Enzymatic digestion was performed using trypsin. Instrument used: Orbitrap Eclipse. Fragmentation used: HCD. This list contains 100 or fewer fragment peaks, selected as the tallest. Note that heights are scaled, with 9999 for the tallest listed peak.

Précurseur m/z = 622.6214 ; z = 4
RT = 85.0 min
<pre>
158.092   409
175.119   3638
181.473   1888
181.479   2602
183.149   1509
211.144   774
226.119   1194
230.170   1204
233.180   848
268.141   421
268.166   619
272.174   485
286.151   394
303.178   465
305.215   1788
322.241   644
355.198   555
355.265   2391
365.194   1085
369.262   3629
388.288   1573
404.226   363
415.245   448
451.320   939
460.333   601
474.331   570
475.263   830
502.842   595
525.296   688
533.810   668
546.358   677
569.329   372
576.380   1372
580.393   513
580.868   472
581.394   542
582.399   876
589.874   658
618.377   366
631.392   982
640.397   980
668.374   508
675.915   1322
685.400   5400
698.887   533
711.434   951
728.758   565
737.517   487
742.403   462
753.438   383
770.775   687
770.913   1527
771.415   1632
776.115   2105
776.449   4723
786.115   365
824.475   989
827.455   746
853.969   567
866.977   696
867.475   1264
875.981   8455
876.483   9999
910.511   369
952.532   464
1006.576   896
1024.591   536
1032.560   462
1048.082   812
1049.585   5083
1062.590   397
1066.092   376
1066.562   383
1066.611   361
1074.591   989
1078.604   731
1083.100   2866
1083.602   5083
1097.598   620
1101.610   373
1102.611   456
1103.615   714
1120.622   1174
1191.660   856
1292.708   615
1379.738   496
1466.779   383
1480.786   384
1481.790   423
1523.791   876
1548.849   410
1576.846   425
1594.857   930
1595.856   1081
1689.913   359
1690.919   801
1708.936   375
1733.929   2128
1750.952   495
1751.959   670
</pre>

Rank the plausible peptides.
1. (tmtpro)-K(tmtpro)PLGSSTAAPQRPIATQR 0.99

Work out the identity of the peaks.
m/z 876.48: y17^2+i
m/z 875.98: y17^2
m/z 685.40: y6
m/z 1049.59: y9-NH3
m/z 175.12: y1
m/z 369.26: b1^2
m/z 1733.93: y17-NH3
m/z 305.22: tag ion
m/z 771.42: y15^2+i
m/z 770.91: y15^2
m/z 183.15: internal-PL-CO
m/z 675.92: b8^2
m/z 867.48: y17-NH3^2
m/z 226.12: internal-PQ
m/z 1120.62: y10-NH3
m/z 824.48: y7-NH3
m/z 631.39: b7-H2O^2
m/z 640.40: b7^2
m/z 711.43: b9^2
m/z 1523.79: y15-NH3
m/z 1191.66: y11-NH3
m/z 475.26: y4
m/z 211.14: internal-PL
m/z 827.46: y16^2
m/z 866.98: y17-H2O^2
m/z 525.30: y9-NH3^2
m/z 546.36: b5^2
m/z 1751.96: y17+i
m/z 533.81: y9^2
m/z 589.87: b6^2
m/z 268.17: internal-PLG
m/z 1292.71: y12-NH3
m/z 502.84: b4^2
m/z 474.33: b3^2
m/z 355.20: internal-PLGS
m/z 698.89: y13^2
m/z 668.37: y6-NH3
m/z 1379.74: y13-NH3
m/z 1750.95: y17
m/z 737.52: b1
m/z 580.87: b6-H2O^2
m/z 303.18: y2
m/z 952.53: y8-NH3
m/z 742.40: y14^2
m/z 158.09: y1-NH3
m/z 286.15: y2-NH3
m/z 1466.78: y14-NH3
m/z 569.33: y10^2
m/z 404.23: y3
m/z 1066.61: y9

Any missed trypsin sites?
There are none.